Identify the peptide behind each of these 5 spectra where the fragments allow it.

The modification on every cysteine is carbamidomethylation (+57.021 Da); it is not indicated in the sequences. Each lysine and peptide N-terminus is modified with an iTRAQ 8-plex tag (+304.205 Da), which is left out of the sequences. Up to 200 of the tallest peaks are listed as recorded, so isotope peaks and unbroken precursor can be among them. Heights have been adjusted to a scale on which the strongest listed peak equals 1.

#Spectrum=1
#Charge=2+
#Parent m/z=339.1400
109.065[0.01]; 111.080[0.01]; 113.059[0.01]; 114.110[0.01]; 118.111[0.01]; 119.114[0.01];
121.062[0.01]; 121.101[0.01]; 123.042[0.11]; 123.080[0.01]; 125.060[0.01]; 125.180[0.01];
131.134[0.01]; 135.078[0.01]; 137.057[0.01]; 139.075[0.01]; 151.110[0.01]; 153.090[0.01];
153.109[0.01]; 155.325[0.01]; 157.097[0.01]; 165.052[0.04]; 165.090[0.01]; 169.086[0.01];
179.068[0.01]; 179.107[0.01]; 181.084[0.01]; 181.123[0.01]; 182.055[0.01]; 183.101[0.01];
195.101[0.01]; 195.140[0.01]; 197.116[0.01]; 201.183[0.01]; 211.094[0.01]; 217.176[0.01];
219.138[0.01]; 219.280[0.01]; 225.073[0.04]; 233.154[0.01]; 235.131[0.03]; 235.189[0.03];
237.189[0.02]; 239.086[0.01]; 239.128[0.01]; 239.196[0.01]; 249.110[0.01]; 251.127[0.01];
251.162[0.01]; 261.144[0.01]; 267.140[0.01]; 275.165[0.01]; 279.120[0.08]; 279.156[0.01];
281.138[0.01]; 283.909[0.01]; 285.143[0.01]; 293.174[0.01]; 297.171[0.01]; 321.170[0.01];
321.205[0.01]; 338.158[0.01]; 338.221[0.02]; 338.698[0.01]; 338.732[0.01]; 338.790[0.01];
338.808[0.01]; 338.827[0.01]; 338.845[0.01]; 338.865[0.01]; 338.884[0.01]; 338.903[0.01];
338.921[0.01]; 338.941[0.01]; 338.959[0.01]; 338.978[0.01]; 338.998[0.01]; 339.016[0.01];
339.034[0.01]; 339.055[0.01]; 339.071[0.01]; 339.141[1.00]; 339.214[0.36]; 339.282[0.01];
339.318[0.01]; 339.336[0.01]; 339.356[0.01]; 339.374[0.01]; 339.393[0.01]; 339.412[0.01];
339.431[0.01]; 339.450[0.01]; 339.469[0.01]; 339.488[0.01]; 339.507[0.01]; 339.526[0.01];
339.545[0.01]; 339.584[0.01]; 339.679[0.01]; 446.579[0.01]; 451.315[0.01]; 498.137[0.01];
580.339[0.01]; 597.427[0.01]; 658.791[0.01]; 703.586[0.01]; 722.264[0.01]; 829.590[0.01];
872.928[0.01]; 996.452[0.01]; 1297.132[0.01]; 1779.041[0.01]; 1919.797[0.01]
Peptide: unknown

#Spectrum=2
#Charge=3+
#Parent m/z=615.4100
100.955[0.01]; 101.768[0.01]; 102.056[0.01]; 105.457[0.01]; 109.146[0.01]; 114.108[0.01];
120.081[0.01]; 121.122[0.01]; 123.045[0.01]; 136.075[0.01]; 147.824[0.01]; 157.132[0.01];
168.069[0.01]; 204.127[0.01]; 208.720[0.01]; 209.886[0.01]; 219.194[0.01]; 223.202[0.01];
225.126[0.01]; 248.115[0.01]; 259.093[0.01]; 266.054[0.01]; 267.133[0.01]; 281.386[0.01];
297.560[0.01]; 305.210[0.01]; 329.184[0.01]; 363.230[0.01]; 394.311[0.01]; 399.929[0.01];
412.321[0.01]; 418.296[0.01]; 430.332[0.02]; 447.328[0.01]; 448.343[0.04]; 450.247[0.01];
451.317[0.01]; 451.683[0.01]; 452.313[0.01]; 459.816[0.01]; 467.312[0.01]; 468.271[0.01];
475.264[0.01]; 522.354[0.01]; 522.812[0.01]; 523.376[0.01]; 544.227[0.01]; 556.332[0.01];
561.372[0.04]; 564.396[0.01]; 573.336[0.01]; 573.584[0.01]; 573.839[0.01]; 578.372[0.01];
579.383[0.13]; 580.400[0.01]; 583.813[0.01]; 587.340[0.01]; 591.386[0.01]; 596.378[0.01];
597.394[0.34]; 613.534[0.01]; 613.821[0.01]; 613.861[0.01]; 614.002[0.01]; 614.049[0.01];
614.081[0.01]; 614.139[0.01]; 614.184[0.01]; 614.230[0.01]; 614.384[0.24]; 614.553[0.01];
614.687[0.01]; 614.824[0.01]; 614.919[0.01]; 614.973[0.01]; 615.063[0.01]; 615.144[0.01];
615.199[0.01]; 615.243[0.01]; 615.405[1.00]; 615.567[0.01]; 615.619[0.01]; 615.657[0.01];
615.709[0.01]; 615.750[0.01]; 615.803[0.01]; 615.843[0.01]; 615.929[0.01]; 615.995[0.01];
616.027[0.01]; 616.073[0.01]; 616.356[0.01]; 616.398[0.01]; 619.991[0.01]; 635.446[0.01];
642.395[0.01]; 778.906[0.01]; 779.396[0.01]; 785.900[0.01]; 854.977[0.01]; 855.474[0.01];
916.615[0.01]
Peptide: no reliable match

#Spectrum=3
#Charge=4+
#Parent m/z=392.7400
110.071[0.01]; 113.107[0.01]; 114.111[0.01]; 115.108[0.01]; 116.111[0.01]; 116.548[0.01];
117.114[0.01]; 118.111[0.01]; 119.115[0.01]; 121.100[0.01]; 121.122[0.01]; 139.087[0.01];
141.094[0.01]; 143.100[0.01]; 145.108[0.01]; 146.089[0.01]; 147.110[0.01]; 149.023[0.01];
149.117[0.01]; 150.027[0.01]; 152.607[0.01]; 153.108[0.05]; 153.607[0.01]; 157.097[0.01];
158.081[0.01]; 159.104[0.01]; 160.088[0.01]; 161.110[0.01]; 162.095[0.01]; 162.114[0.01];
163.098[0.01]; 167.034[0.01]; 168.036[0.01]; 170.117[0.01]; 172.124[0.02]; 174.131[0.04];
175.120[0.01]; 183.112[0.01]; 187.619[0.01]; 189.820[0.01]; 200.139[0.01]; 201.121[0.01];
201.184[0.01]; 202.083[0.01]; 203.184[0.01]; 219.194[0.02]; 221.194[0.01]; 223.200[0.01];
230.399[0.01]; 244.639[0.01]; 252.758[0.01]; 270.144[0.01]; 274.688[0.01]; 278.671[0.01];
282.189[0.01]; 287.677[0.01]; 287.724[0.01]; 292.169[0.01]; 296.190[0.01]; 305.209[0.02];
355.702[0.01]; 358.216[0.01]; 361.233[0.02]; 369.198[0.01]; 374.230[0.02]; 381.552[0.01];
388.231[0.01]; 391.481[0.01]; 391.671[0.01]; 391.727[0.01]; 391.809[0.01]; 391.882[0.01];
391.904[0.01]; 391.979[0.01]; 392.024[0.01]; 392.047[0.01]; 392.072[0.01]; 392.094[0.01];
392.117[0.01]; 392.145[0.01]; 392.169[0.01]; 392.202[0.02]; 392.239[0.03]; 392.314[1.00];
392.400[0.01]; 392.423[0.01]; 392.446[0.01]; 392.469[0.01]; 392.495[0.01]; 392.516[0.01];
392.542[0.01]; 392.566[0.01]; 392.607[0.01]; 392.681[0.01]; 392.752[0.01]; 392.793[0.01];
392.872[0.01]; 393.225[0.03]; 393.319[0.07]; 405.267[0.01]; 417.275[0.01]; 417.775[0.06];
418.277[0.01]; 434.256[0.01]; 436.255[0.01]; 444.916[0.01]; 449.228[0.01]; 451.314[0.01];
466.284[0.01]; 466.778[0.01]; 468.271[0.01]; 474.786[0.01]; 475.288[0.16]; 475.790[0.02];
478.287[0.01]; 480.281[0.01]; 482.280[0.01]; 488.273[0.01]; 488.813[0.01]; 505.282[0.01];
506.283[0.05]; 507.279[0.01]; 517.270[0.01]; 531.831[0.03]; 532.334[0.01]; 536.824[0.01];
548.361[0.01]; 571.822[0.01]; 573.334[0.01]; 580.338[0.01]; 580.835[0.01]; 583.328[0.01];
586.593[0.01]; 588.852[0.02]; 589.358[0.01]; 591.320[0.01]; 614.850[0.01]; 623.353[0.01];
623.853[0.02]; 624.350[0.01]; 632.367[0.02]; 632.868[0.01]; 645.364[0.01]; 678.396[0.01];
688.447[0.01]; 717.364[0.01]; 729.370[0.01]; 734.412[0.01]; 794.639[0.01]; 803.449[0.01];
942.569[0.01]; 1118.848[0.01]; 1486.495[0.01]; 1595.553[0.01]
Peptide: SNIDLNRK
Confidence: fairly high
Formula: C53[13C]14H118N20[15N]2O20 | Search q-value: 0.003
Ions assigned:
| m/z | ion |
|---|---|
| 451.314 | y1 |
| 361.233 | y3^2 |
| 417.775 | y4^2 |
| 475.288 | y5^2 |
| 531.831 | y6^2 |
| 588.852 | y7^2 |
| 506.283 | b2 |
| 466.284 | y5-18^2 |
| 466.778 | y5-17^2 |
| 580.338 | y7-17^2 |
| 488.273 | b2-18 |
| 717.364 | b4-17 |
| 478.287 | a2 |
| 388.231 | parent-18^4 |
| 305.209 | whole tag |
| 113.107 | reporter |
| 114.111 | reporter |
| 115.108 | reporter |
| 116.111 | reporter |
| 117.114 | reporter |
| 118.111 | reporter |
| 119.115 | reporter |
| 121.122 | reporter |
| 418.277 | y4^2 iso1 |
| 475.790 | y5^2 iso1 |
| 532.334 | y6^2 iso1 |
| 580.835 | y7-17^2 iso1 |
| 589.358 | y7^2 iso1 |

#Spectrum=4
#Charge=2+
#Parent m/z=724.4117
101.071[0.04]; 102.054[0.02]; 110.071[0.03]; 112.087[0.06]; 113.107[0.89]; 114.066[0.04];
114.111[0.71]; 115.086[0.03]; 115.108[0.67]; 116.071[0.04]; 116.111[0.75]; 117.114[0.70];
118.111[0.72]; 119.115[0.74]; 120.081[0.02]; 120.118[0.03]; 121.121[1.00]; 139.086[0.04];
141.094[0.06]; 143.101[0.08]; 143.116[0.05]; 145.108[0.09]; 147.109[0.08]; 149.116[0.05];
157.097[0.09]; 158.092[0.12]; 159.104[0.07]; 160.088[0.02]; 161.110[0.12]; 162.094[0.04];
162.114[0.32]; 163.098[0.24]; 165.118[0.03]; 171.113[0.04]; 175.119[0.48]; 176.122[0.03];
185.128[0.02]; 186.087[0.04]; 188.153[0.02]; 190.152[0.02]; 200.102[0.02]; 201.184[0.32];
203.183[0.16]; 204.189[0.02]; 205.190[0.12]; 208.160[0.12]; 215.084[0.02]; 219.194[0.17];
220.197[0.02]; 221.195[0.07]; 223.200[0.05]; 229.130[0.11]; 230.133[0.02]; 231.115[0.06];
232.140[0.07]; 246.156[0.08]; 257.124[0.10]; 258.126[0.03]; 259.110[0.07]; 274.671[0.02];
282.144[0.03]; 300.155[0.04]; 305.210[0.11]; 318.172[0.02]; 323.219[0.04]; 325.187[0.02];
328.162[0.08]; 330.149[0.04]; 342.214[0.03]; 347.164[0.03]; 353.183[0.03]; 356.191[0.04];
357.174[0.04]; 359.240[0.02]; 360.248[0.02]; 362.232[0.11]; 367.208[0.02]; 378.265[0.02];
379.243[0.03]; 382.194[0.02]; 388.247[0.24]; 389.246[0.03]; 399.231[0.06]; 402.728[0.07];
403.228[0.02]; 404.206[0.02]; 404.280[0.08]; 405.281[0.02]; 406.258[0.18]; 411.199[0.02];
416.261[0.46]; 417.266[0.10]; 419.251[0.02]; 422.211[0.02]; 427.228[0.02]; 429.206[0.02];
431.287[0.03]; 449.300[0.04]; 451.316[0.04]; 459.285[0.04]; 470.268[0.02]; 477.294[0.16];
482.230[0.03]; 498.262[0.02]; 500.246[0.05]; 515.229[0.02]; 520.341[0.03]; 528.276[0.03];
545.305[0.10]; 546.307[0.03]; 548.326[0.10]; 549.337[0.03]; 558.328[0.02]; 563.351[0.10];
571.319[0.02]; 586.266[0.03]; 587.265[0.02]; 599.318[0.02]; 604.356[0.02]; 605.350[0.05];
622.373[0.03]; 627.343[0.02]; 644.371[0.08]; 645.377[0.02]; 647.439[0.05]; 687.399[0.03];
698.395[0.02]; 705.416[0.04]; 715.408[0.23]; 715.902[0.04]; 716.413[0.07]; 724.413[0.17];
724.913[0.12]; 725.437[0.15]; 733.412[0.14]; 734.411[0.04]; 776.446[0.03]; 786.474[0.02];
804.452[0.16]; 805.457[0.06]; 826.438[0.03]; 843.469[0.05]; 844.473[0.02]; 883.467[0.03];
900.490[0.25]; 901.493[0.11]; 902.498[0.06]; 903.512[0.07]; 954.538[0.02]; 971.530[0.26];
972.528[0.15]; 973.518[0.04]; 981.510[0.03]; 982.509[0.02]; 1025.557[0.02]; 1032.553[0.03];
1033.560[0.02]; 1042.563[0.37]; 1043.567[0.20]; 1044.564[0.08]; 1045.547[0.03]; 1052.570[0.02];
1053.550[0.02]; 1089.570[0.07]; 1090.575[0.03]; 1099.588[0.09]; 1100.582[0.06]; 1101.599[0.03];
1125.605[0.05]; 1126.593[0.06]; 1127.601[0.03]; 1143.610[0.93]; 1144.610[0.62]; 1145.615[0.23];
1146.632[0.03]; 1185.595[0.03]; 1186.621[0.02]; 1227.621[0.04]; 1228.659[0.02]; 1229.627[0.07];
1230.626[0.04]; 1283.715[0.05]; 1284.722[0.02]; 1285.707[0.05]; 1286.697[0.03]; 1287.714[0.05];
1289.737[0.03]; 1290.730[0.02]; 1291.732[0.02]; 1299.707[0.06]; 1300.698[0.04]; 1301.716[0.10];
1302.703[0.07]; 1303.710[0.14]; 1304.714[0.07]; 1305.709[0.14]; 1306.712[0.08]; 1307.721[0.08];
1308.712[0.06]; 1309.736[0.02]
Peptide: TLWASPEALR
Confidence: low
Ions assigned:
| m/z | ion |
|---|---|
| 175.119 | y1 |
| 359.240 | y3 |
| 1042.563 | y9 |
| 406.258 | b1 |
| 705.416 | b3 |
| 776.446 | b4 |
| 1089.570 | b7 |
| 158.092 | y1-17 |
| 342.214 | y3-17 |
| 470.268 | y4-18 |
| 687.399 | b3-18 |
| 378.265 | a1 |
| 715.408 | parent-18^2 |
| 724.413 | parent^2 |
| 102.054 | imm(E) |
| 112.087 | imm(R-17) |
| 305.210 | whole tag |
| 113.107 | reporter |
| 114.111 | reporter |
| 115.108 | reporter |
| 116.111 | reporter |
| 117.114 | reporter |
| 118.111 | reporter |
| 119.115 | reporter |
| 120.118 | reporter |
| 121.121 | reporter |
| 176.122 | y1 iso1 |
| 724.913 | parent^2 iso1 |
| 1043.567 | y9 iso1 |
| 1044.564 | y9 iso2 |
| 1090.575 | b7 iso1 |

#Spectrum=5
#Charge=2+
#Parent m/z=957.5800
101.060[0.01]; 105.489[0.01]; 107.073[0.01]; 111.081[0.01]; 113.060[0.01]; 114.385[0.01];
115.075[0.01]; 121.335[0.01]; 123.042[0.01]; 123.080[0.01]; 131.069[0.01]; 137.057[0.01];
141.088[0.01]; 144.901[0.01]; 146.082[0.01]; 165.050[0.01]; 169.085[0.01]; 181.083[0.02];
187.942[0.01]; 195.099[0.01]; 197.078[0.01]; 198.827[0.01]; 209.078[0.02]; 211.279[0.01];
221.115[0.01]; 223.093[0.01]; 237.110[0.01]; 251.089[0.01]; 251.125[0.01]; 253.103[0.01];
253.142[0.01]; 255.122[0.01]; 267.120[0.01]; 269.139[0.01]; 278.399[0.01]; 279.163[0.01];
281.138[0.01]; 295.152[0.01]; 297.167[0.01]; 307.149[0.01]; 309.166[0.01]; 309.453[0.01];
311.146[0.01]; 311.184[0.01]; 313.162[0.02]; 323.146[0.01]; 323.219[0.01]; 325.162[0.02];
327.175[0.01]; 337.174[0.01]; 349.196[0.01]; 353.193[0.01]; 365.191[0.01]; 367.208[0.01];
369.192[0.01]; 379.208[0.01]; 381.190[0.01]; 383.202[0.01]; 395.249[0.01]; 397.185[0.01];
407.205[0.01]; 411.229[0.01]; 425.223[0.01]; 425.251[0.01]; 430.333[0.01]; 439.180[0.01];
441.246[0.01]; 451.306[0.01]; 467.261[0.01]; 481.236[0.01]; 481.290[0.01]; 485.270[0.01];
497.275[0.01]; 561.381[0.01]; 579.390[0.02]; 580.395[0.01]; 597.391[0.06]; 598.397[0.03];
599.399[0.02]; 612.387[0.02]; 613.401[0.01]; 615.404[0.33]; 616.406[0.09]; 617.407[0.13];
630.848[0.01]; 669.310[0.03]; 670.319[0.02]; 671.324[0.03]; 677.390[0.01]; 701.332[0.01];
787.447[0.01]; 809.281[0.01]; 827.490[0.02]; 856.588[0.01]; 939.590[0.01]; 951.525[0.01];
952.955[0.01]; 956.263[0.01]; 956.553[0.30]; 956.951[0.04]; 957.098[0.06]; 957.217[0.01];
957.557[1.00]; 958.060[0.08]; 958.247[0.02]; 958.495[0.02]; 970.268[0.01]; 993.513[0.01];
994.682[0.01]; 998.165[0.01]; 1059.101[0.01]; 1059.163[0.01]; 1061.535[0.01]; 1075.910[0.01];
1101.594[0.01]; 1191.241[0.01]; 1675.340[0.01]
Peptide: none found

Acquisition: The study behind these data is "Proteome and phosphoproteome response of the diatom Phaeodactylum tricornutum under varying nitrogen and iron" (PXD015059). Sampled organism(s): Phaeodactylum tricornutum. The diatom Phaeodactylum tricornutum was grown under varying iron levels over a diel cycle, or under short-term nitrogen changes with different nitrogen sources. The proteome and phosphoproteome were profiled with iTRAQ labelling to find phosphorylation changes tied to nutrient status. Proteins were digested with trypsin. Mass spectrometer: LTQ Orbitrap Velos.